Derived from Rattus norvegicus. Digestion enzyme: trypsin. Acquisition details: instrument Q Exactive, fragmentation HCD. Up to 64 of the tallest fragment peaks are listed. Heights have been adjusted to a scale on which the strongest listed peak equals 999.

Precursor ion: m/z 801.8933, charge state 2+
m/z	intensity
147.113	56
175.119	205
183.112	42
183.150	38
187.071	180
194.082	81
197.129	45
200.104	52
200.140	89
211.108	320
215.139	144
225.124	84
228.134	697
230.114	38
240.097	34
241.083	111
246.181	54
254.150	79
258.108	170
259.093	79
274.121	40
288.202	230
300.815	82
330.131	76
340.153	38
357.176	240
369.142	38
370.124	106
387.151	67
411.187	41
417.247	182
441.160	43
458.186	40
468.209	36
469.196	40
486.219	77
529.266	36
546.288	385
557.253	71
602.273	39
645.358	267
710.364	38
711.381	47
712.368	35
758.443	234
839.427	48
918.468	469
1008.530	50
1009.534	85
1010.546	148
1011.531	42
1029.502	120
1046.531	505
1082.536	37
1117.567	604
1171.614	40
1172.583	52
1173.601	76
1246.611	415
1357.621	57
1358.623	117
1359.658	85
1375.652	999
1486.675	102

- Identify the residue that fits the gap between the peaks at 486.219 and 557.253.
  The gap is 71.034, which matches alanine (A), residue mass 71.037.

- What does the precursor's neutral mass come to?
  Mass (neutral) 1601.772 Da, computed as (m/z − 1.00728) × 2.

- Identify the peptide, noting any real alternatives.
  VQEEAQC[Carbamidomethyl]LVEELR (prob. 0.99)

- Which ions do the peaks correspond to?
  175.119  y(1)+
288.202  y(2)+
417.247  y(3)+
546.288  y(4)+
645.358  y(5)+
758.443  y(6)+
918.468  y(7)+
1046.531  y(8)+
1117.567  y(9)+
1246.611  y(10)+
1375.652  y(11)+
228.134  b(2)+
357.176  b(3)+
486.219  b(4)+
557.253  b(5)+
529.266  y(4)-NH3+
1029.502  y(8)-NH3+
1358.623  y(11)-NH3+
1486.675  y(12)-NH3+
211.108  b(2)-NH3+
340.153  b(3)-NH3+
468.209  b(4)-H2O+
469.196  b(4)-NH3+
200.140  a(2)+
200.104  int AQ
230.114  int QE-CO
240.097  int QE-H2O
241.083  int EE-H2O
258.108  int QE
259.093  int EE
274.121  int C[Carbamidomethyl]L
330.131  int EEA
369.142  int QEE-H2O
387.151  int QEE
458.186  int QEEA